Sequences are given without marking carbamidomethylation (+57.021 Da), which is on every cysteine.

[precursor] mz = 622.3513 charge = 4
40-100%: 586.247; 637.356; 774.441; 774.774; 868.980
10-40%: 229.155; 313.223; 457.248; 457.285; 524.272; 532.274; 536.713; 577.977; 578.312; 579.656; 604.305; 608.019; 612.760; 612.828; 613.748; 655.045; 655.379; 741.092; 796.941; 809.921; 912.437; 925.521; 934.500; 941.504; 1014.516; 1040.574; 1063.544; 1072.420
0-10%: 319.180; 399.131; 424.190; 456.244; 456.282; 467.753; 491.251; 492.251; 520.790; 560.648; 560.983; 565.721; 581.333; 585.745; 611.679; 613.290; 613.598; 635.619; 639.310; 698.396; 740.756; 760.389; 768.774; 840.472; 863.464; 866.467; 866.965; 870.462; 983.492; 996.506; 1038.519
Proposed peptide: TLNINRNARASLINAGGIIEKTF
Match confidence: 0.90
Theoretical neutral mass: 2485.3765 Da
Error: -0.2 ppm
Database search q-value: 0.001
Protein: Lipoxygenase (CHLRE_12g512300v5, A0A2K3D2I6)
Residues: 780-802
Protein's organism: Chlamydomonas reinhardtii
Measured neutral mass: 2485.376 Da
Order not shown by the fragments: T1-G16, E20-K21
Labelled peaks:
y4+: 524.272
y5+: 637.356
y5++: 319.180
b16++: 840.472
b16+++: 560.648
b17++: 868.980
b17+++: 579.656
b18++: 925.521
b19+++: 655.045
b21+++: 740.756
b22+++: 774.441
b16+++ M+1: 560.983
b19+++ M+1: 655.379
b21+++ M+1: 741.092
b22+++ M+1: 774.774

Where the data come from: Species of origin: Chlamydomonas reinhardtii. Sample conditions: run type: fraction series; strain: UTEX 90; material: whole-cell native extract; treatment: DSSO crosslinking (0.5 mM, 1 hour); extract: size exclusion chromatography fraction of native extract; fraction: SEC fraction 14. Digest: chymotrypsin. The measurements used Orbitrap Fusion Lumos as the mass spectrometer and CID for fragmentation.